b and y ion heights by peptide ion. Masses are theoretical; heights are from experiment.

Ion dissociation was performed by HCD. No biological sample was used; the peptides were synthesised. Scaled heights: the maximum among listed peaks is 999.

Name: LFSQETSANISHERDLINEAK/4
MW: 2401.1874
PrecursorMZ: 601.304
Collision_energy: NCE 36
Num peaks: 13
147.113 732 y1
218.150 852 y2
261.160 686 b2
461.235 381 y4
612.820 135 y10^2
656.336 560 y11^2
712.878 377 y12^2
769.900 549 y13^2
802.430 168 y7
805.418 458 y14^2
848.934 999 y15^2
899.458 931 y16^2
963.979 919 y17^2

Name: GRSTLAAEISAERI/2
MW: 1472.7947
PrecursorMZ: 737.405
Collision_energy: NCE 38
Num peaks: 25
132.102 61 y1
214.130 380 b2
288.203 371 y2
301.162 91 b3
329.188 81 b7^2
393.709 130 b8^2
480.261 97 y9^2
488.283 91 y4
515.294 93 b5
575.315 438 y5
586.331 212 b6
657.368 332 b7
671.857 584 b13^2
688.399 420 y6
786.410 999 b8
817.441 323 y7
888.479 494 y8
899.495 258 b9
959.516 941 y9
986.527 215 b10
1057.564 180 b11
1072.600 324 y10
1173.647 179 y11
1186.606 385 b12
1260.679 367 y12

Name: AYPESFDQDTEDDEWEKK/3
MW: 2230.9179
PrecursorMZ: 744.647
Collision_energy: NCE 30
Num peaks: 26
147.113 465 y1
235.108 329 b2
275.208 415 y2
332.160 177 b3
404.250 162 y3
417.703 127 y6^2
461.203 239 b4
475.217 112 y7^2
548.235 117 b5
590.262 248 y9^2
590.330 190 y4
647.775 76 y10^2
695.304 91 b6
711.805 166 y11^2
719.372 241 y5
769.318 181 y12^2
810.330 142 b7
834.399 322 y6
842.852 173 y13^2
886.368 846 y14^2
949.426 399 y7
950.890 203 y15^2
999.416 999 y16^2
1078.469 228 y8
1179.516 276 y9
1294.543 259 y10

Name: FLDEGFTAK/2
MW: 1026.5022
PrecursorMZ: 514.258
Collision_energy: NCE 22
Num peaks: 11
147.113 27 y1
218.150 17 y2
261.160 464 b2
319.198 28 y3
376.187 69 b3
440.724 22 y8^2
466.266 13 y4
523.287 102 y5
652.330 85 y6
767.357 999 y7
880.441 102 y8

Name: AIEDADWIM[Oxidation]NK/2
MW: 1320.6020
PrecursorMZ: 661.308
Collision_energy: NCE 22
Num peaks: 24
147.113 51 y1
185.128 999 b2
261.156 207 y2
314.171 232 b3
354.181 7 y5^2
408.191 547 y3
411.694 10 y6^2
429.198 172 b4
447.213 15 y7^2
500.235 178 b5
504.726 8 y8^2
521.275 368 y4
569.248 489 y9^2
615.262 165 b6
625.790 107 y10^2
707.354 298 y5
801.341 127 b7
822.381 380 y6
893.419 219 y7
914.425 87 b8
1008.445 455 y8
1061.461 44 b9
1137.488 795 y9
1175.504 13 b10

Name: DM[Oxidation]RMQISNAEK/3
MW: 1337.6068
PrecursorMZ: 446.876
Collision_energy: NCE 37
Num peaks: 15
147.113 620 y1
210.089 337 b3^2
263.070 51 b2
275.609 26 b4^2
276.155 334 y2
339.639 47 b5^2
347.193 429 y3
419.171 630 b3
461.235 260 y4
538.779 28 y9^2
548.267 999 y5
550.211 323 b4
661.352 271 y6
678.270 378 b5
789.410 28 y7

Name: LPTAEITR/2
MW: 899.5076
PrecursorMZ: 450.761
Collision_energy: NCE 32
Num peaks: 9
175.119 410 y1
211.144 228 b2
276.167 48 y2
389.251 113 y3
394.219 999 y7^2
518.293 212 y4
589.330 509 y5
690.378 894 y6
787.431 401 y7

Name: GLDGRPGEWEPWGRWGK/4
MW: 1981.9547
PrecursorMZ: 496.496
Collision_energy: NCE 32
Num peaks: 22
147.113 56 y1
171.113 235 b2
204.134 21 y2
286.140 25 b3
296.161 12 y7^3
302.172 13 y5^2
390.214 9 y3
395.211 19 y6^2
443.738 999 y7^2
499.262 112 b5
508.259 13 y8^2
546.315 24 y4
549.254 8 b10^2
566.615 115 y14^3
601.299 28 y9^2
603.336 332 y5
604.957 515 y15^3
742.857 43 y12^2
789.415 290 y6
797.381 10 b14^2
886.468 973 y7
1015.511 23 y8

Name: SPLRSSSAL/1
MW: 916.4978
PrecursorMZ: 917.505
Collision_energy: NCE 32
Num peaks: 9
185.092 189 b2
298.176 245 b3
454.277 999 b4
541.309 316 b5
620.336 317 y6
715.373 264 b7
733.420 186 y7
786.410 563 b8
830.473 145 y8

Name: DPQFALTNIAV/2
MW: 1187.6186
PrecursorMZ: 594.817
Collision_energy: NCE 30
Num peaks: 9
118.086 391 y1
189.123 999 y2
341.146 128 b3
488.214 261 b4
559.251 456 b5
672.335 735 b6
773.383 337 b7
887.426 993 b8
1000.510 383 b9

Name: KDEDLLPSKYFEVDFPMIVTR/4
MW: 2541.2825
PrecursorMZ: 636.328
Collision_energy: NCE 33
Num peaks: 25
175.119 239 y1
244.129 60 b2
244.663 28 y4^2
276.167 101 y2
357.687 11 b6^2
358.710 999 y6^2
373.172 39 b3
375.235 391 y3
432.244 105 y7^2
488.199 107 b4
488.319 706 y4
601.283 337 b5
619.360 561 y5
668.843 16 b11^2
714.367 556 b6
716.412 864 y6
724.047 19 y18^3
733.364 86 b12^2
782.898 36 b13^2
811.420 27 b7
840.412 436 b14^2
863.481 68 y7
913.946 43 b15^2
914.969 51 y15^2
978.508 58 y8

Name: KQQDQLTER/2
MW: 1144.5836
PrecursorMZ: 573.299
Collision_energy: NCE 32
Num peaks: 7
175.119 551 y1
500.246 401 b4
518.293 275 y4
646.352 442 y5
761.379 339 y6
889.437 999 y7
1017.496 646 y8